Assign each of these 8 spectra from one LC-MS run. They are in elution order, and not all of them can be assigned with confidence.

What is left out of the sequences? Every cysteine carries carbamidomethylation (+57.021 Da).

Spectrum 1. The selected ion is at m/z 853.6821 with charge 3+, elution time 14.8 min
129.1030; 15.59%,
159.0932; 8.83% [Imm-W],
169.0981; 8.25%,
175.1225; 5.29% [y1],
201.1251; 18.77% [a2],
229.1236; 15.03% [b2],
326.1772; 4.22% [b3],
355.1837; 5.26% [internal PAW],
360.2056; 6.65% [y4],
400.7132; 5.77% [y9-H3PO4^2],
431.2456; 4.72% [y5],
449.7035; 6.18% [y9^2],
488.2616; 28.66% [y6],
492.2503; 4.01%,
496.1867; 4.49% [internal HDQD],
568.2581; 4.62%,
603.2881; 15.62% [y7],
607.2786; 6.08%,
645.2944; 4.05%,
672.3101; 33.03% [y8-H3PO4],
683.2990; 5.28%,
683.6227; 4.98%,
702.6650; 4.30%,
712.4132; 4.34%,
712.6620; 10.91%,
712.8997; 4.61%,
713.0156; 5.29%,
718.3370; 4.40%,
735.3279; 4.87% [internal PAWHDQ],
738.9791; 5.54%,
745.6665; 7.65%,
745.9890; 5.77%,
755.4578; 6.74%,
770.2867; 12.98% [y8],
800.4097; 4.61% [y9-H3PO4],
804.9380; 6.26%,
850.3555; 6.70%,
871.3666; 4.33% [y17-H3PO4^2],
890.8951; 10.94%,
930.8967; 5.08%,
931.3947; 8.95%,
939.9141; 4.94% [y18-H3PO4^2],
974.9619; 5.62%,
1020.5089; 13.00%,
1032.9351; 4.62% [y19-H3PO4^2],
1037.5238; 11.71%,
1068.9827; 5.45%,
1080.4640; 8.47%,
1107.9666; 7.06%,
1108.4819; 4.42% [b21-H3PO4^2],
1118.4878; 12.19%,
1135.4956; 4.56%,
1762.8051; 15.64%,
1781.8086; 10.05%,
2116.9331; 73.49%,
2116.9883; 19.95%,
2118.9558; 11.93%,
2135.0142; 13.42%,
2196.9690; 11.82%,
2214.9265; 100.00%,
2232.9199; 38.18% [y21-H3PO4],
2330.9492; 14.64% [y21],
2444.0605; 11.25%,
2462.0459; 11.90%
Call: VEPAWHDQDETSS(ph)VKS(ph)DGAGGAR
Certainty: unlikely, 35%
Runners-up: VEPAWHDQDETS(ph)SVKS(ph)DGAGGAR - unlikely, 35%; VEPAWHDQDET(ph)SSVKS(ph)DGAGGAR - unlikely, 15%
From protein: La-related protein 1 (Larp1, Q6ZQ58)
Species: Mus musculus

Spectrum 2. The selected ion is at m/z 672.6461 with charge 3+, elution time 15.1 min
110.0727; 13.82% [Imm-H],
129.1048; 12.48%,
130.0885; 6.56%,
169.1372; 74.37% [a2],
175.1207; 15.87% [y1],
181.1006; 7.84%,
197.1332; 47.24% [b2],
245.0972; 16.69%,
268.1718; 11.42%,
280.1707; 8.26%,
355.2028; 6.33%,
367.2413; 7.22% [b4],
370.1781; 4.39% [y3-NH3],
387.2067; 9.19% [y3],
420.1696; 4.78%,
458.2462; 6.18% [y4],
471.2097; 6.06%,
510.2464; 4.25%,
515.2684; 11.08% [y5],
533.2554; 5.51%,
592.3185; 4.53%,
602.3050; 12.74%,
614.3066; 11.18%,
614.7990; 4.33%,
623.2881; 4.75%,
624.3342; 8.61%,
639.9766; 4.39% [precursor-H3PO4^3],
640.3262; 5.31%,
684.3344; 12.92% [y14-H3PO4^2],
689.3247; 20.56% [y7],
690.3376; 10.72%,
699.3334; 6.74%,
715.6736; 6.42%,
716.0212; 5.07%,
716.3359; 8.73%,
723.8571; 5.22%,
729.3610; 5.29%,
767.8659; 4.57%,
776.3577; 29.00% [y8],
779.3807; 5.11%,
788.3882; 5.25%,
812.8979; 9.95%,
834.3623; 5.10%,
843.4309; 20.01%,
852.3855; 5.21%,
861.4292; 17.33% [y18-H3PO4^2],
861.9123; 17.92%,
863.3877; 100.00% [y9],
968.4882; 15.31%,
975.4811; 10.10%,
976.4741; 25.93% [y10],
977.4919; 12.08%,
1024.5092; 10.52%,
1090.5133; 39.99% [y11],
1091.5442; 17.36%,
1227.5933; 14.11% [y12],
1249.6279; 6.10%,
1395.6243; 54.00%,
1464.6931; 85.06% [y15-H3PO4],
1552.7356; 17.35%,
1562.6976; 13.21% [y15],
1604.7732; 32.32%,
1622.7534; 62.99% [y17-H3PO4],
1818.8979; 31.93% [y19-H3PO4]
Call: VPVASPS(ph)AHNISSSSGAPDR
Certainty: possible, 60%
Runners-up: VPVAS(ph)PSAHNISSSSGAPDR - unlikely, 35%
From protein: Serine/threonine-protein kinase MARK2 (Mark2, Q05512)
Species: Mus musculus

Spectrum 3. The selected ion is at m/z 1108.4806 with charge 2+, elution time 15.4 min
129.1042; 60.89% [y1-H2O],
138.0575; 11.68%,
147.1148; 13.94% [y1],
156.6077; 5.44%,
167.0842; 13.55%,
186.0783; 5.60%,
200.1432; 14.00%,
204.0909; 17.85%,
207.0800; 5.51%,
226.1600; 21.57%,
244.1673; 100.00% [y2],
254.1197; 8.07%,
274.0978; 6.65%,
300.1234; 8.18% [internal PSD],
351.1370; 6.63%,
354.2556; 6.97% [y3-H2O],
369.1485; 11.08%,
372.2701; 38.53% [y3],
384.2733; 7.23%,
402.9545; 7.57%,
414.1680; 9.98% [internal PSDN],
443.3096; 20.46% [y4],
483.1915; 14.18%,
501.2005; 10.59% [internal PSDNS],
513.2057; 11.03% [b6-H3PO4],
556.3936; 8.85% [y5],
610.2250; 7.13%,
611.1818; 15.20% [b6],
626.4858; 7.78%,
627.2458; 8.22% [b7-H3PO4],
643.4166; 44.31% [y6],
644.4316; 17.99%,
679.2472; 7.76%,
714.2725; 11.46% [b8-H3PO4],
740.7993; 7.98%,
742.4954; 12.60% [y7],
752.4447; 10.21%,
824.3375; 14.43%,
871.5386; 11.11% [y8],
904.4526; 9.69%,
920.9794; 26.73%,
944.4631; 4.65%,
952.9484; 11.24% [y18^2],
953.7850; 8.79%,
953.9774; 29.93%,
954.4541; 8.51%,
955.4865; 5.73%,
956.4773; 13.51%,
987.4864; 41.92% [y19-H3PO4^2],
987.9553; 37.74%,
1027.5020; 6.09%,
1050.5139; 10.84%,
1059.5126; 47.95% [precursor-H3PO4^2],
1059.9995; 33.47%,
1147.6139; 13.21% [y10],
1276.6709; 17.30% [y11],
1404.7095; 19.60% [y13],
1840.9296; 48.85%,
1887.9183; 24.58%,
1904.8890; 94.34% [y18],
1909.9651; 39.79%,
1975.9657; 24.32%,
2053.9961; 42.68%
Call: SGS(ph)PSDNSGAEEM(ox)EVSLAKPK
Certainty: likely, 75%
Runners-up: S(ph)GSPSDNSGAEEM(ox)EVSLAKPK - unlikely, 20%
From protein: RAC-alpha serine/threonine-protein kinase (Akt1, P31750)
Species: Mus musculus

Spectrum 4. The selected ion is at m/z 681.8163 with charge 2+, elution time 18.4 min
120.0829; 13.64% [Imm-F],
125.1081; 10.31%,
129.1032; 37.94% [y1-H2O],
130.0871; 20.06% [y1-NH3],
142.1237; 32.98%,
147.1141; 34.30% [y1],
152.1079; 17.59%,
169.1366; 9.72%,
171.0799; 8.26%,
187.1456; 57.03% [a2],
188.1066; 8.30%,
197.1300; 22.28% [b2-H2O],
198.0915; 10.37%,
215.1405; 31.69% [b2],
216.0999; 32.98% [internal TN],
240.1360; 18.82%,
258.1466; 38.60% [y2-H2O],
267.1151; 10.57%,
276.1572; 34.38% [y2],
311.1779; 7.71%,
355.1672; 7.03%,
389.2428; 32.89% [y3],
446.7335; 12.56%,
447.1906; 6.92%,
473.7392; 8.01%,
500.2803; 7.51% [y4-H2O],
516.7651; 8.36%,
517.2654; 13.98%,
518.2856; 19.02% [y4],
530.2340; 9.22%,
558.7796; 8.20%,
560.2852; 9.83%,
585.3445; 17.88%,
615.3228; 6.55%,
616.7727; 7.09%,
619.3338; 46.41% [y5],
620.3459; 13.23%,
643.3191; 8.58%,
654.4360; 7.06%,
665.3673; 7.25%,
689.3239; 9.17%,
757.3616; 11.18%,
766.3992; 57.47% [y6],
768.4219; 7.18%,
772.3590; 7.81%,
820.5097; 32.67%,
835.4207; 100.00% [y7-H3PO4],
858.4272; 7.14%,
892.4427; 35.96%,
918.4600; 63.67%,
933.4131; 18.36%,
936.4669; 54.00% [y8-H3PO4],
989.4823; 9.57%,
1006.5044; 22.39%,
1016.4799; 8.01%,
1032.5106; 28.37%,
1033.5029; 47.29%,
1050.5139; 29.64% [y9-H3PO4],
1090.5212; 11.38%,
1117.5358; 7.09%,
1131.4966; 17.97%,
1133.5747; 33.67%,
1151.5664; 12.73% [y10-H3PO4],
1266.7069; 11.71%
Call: LTNTS(ph)FTEIEK
Certainty: confident, 98%
Runners-up: none found
Elemental formula: C56H92N13O24P
Calculated monoisotopic mass: 1361.6116 Da
Mass error: +4.7 ppm
Intensity explained: 50%
From protein: ADP-ribosylation factor GTPase-activating protein 3 (Arfgap3, Q9D8S3)
Species: Mus musculus

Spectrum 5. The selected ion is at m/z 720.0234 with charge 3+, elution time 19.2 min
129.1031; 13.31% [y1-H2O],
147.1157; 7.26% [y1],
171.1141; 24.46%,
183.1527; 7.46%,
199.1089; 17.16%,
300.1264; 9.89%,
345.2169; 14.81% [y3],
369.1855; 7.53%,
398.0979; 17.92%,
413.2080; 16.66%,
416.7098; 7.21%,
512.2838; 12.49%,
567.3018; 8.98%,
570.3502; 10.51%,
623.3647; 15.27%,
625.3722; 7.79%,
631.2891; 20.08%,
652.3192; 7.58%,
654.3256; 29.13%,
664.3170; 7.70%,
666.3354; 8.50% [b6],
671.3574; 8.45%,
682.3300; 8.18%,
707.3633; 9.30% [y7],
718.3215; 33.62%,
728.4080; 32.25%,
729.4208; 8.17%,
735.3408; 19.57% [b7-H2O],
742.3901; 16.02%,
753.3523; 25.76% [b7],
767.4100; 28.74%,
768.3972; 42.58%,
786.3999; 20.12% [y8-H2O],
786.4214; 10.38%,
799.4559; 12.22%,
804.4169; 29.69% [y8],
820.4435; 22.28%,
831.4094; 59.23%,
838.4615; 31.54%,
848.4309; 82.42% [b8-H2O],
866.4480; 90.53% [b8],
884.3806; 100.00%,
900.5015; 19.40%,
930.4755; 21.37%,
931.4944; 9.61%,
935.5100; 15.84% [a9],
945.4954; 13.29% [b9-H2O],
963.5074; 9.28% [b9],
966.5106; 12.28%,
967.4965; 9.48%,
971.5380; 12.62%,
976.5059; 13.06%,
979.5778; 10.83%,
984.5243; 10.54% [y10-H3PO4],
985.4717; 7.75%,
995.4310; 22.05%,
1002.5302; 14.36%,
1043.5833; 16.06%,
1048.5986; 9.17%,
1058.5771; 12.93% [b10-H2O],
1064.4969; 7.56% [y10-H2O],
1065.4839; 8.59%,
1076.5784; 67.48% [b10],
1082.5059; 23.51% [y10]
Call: ALEQSHSLPLPT(ph)PSSTSPTK
Certainty: possible, 45%
Runners-up: ALEQSHSLPLPTPSSTS(ph)PTK - unlikely, 30%; ALEQSHSLPLPTPSS(ph)TSPTK - unlikely, 5%

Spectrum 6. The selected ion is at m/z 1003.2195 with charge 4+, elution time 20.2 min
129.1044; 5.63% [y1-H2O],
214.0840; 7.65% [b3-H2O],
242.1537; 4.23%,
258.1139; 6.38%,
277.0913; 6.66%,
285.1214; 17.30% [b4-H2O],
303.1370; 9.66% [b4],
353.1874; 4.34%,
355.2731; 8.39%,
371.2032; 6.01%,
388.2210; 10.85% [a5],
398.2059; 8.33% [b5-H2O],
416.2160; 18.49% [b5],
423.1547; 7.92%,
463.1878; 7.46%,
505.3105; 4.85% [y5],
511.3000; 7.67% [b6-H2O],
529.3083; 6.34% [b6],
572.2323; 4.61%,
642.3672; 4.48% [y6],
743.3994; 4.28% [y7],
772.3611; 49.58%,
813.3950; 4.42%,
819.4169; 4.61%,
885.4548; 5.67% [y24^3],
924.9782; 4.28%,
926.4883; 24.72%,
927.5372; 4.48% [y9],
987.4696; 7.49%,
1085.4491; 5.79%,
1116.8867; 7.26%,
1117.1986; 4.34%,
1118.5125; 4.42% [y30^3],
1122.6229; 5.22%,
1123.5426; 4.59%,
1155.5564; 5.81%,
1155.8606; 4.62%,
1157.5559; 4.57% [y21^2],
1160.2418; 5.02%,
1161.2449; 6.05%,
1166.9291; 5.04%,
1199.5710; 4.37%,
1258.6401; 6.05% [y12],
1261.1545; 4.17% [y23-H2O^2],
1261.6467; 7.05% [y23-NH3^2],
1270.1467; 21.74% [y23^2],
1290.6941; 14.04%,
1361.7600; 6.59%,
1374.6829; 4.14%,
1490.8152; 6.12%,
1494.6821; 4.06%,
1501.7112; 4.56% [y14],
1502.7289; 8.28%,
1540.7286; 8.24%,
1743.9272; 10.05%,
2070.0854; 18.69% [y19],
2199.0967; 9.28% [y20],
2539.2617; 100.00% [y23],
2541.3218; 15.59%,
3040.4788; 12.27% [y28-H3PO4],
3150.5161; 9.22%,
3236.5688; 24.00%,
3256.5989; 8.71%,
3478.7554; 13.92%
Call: SGSALLQSQSS(ph)TEDPKDEPTELKQDSEDLATHSSALK
Certainty: unlikely, 25%
Runners-up: SGSALLQSQS(ph)STEDPKDEPTELKQDSEDLATHSSALK - unlikely, 25%; SGSALLQS(ph)QSSTEDPKDEPTELKQDSEDLATHSSALK - unlikely, 25%; SGSALLQSQSST(ph)EDPKDEPTELKQDSEDLATHSSALK - unlikely, 10%
From protein: E3 ubiquitin-protein ligase BRE1A (Rnf20, Q5DTM8)
Species: Mus musculus

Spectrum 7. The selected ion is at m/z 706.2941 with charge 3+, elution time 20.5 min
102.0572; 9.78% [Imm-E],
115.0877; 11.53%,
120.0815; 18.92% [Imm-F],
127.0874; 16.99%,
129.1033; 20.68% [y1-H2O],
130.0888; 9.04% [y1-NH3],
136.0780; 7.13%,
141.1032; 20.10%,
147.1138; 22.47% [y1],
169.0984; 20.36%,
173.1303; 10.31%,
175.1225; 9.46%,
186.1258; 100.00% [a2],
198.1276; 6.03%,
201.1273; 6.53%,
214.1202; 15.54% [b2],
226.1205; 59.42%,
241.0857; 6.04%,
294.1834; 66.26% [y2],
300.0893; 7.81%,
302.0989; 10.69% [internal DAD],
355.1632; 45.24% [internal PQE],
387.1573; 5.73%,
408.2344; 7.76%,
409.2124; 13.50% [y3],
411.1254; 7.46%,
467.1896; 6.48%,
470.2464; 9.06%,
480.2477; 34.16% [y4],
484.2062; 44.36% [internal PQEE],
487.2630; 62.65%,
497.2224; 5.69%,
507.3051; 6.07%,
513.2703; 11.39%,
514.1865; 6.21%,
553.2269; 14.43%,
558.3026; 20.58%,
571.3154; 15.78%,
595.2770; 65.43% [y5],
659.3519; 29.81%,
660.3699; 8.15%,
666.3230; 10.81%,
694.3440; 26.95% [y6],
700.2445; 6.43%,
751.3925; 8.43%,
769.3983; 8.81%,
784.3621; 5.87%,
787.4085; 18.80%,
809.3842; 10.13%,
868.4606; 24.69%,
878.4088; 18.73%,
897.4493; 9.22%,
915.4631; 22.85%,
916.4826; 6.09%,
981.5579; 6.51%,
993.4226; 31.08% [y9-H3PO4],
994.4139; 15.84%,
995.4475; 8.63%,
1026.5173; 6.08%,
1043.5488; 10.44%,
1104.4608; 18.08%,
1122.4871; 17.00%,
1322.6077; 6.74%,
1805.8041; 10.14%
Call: NVPQEESLEDS(ph)DVDADFK
Certainty: confident, 98%
Runners-up: none found
Elemental formula: C85H130N21O40P
Calculated monoisotopic mass: 2115.8522 Da
Mass error: +3.9 ppm
Intensity explained: 45%
From protein: Importin subunit alpha-4 (Kpna3, O35344)
Species: Mus musculus

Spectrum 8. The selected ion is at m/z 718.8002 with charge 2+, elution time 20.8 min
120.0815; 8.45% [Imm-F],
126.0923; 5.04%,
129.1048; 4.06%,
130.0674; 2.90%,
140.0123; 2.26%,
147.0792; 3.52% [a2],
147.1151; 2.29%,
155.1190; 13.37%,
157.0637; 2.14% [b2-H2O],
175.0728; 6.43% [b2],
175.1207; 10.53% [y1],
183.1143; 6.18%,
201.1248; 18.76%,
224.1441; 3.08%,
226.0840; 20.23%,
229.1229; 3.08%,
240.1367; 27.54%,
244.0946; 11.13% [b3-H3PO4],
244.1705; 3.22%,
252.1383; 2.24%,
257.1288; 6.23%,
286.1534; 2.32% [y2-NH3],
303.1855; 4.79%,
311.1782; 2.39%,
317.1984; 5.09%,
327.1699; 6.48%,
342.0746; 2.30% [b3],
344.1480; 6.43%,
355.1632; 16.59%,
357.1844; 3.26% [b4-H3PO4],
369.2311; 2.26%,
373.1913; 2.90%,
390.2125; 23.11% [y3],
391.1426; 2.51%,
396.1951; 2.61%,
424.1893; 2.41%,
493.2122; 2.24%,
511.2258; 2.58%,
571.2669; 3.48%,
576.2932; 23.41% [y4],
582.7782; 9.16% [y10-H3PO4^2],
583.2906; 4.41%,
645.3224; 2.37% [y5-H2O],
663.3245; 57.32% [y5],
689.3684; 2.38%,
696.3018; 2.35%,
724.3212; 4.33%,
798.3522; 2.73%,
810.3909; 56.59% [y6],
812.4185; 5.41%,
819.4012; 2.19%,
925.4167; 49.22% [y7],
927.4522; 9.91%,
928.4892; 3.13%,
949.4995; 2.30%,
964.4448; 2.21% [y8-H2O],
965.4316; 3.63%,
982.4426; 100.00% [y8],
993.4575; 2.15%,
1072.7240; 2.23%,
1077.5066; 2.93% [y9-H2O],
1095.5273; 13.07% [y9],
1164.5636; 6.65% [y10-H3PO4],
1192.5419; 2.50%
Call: SSS(ph)LGDFSWSQR
Certainty: confident, 98%
Runners-up: none found
Elemental formula: C58H86N17O24P
Calculated monoisotopic mass: 1435.5769 Da
Mass error: +6.2 ppm
Intensity explained: 63%
From protein: Cytohesin-interacting protein (Cytip, Q91VY6)
Species: Mus musculus

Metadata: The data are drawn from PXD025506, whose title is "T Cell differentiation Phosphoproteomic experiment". The origin of the sample is Mus musculus. The proteins underwent trypsin digestion. Data were collected on Q Exactive HF.